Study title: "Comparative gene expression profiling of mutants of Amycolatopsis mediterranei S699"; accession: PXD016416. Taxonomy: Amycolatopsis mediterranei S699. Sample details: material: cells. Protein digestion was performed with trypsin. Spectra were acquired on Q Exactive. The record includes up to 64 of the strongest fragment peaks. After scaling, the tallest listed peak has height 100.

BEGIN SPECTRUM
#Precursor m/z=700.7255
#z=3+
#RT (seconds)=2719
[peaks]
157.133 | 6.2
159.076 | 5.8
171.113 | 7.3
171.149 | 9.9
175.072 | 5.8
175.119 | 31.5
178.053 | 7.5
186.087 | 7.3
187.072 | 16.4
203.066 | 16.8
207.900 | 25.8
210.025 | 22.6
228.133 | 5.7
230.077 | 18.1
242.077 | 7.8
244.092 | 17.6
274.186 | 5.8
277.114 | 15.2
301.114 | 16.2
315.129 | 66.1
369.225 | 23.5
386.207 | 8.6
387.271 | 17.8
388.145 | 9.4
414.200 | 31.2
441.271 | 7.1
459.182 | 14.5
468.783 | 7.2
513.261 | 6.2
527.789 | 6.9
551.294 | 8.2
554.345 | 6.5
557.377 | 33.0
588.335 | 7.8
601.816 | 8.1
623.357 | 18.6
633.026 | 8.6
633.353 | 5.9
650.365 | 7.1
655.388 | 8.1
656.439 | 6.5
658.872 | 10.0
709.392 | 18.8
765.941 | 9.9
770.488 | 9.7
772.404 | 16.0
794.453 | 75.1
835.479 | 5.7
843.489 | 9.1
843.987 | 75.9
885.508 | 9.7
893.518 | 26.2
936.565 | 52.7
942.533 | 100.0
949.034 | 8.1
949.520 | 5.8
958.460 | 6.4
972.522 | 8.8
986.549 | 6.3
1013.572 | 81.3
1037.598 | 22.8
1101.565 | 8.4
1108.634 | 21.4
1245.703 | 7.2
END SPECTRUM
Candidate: ADQVVGLTAHATPALTGKPPR
Chance of being right: 0.99
Mods: none; Molecular formula: C92H154N28O28; Bonds covered: 15 of 20
Ions assigned:
175.12	y1
369.23	y3
554.35	y5
655.39	y6
936.57	y9
468.78	y9^2+
1037.60	y10
1108.63	y11
1245.70	y12
623.36	y12^2+
658.87	y13^2+
709.39	y14^2+
765.94	y15^2+
794.45	y16^2+
843.99	y17^2+
893.52	y18^2+
187.07	b2
315.13	b3
414.20	b4
513.26	b5
650.37	y13-NH3^2+
835.48	y17-NH3^2+
949.03	y19-NH3^2+
159.08	a2
171.11	GL internal
228.13	QV internal
244.09	DQ internal